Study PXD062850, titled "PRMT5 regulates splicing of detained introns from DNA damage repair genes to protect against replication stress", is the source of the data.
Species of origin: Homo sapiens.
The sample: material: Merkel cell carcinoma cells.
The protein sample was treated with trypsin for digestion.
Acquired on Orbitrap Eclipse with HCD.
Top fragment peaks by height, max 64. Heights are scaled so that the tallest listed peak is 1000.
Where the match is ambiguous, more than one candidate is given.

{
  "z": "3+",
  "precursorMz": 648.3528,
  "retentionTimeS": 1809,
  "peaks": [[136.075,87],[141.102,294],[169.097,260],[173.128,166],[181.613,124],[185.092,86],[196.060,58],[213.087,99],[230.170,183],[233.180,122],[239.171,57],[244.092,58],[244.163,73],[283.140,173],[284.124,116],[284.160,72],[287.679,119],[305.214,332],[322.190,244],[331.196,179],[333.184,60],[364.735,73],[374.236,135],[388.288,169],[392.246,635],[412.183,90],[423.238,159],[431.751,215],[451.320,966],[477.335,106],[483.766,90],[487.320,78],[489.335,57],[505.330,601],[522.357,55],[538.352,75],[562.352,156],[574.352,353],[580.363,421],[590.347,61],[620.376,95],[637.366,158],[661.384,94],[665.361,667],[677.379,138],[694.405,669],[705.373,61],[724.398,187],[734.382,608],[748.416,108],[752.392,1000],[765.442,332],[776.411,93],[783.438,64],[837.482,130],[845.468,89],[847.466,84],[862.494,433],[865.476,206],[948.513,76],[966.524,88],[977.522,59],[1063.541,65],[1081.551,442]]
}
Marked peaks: {"int. PA-CO": 141.102, "int. PA": 169.097, "int. DP-CO": 185.092, "int. DP": 213.087, "int. NE": 244.092, "int. PAN": 283.140, "int. DPA": 284.124, "intact tag": 305.214, "b1": 392.246, "int. PANE": 412.183, "y5-NH3²⁺": 423.238, "y5²⁺": 431.751, "y1": 451.320, "a2": 477.335, "b2-H2O": 487.320, "b2": 505.330, "y2-H2O": 562.352, "y2": 580.363, "a3": 637.366, "b3": 665.361, "y3-NH3": 677.379, "y3": 694.405, "a4": 724.398, "b4-H2O": 734.382, "y4-NH3": 748.416, "b4": 752.392, "y4": 765.442, "y11²⁺": 776.411, "a5": 837.482, "y5-NH3": 845.468, "b5-H2O": 847.466, "y5": 862.494, "b5": 865.476, "b6-H2O": 948.513, "b6": 966.524, "y6": 977.522, "b7-H2O": 1063.541, "b7": 1081.551}
Call: [+304.2071]-SLC[+57.0215]SITDPANEK[+304.2071], very high
Precursor mass error: +2.0 ppm
Intensity explained: 78%
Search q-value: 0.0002
Measured neutral mass: 1942.037 Da